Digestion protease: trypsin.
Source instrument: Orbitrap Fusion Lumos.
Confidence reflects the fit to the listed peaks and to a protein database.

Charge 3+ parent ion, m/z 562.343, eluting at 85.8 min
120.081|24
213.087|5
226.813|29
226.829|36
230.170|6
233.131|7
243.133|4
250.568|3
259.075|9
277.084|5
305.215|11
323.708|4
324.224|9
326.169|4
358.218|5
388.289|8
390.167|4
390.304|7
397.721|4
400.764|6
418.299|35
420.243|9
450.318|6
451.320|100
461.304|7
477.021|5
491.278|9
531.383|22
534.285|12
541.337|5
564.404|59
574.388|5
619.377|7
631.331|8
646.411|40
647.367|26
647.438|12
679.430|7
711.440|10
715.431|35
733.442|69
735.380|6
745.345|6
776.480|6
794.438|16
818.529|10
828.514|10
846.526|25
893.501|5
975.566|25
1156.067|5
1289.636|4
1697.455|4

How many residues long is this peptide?
Residue count: 9.

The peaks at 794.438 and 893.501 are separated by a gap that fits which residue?
A gap of 99.063 fits valine (V), residue mass 99.068.

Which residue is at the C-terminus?
Lysine, written K.

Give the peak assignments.
451.320 (y1), 564.404 (y2), 679.430 (y3), 420.243 (b1), 534.285 (b2), 647.367 (b3), 794.438 (b4), 893.501 (b5), 619.377 (a3), 120.081 (F immonium), 305.215 (intact tag)

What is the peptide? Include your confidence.
[TMTpro]-DNIFVIDIK[TMTpro] 99%

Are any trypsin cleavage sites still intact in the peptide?
Zero missed sites.

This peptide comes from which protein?
General secretion pathway protein F (Bd1595, Q6MMN1), residues 35 to 43.

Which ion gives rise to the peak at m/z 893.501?
The peak at m/z 893.501 is the ion b5, which here means the first 5 residues (DNIFV), charge 1+.

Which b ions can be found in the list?
b1, b2, b3, b4 and b5.